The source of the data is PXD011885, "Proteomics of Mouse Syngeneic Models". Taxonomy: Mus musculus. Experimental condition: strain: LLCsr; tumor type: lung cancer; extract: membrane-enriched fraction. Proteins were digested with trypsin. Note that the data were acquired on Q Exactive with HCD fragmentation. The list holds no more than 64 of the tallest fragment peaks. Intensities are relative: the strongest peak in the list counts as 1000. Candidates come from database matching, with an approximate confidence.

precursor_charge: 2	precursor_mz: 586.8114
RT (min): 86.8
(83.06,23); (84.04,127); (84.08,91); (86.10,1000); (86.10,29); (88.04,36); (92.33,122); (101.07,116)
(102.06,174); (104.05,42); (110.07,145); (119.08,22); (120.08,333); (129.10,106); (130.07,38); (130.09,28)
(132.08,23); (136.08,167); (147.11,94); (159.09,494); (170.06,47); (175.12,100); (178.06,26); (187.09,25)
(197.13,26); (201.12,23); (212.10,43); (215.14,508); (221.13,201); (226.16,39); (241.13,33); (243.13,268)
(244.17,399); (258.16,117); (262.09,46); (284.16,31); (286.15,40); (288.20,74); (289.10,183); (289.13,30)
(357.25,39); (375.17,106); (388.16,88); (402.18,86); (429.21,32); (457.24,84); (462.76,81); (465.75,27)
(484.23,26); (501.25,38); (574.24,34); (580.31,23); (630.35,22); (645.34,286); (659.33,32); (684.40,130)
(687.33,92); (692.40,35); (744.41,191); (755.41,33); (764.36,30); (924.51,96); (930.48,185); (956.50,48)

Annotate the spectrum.
| m/z | ion |
|---|---|
| 86.10 | immonium L/I |
| 215.14 | a2 |
| 159.09 | immonium W |
| 244.17 | y2 |
| 645.34 | y5 |
| 243.13 | b2 |
| 744.41 | y6 |
| 930.48 | y7 |
| 289.10 | int C(+57.02)Q |
| 102.06 | immonium E |
| 84.04 | immonium E-H2O |
| 258.16 | int WV-CO |
| 101.07 | immonium Q |
| 129.10 | y1-H2O |
| 147.11 | y1 |
| 84.08 | immonium K-NH3 |
| 388.16 | int VC(+57.02)Q |
| 402.18 | int C(+57.02)QI |
| 457.24 | y7-NH3++ |
| 286.15 | int WV |
| 226.16 | y2-H2O |
| 357.25 | y3 |
| 501.25 | int VC(+57.02)QI |
| 574.24 | int WVC(+57.02)Q |
| 429.21 | b3 |
| 130.09 | y1-NH3 |
| 465.75 | y7++ |

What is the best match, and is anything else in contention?
LEWVC(+57.02)QIPK (confidence 0.99)

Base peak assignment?
m/z 86.10 is immonium L/I: the immonium ion of leucine or isoleucine.

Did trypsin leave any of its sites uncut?
Missed sites: 0.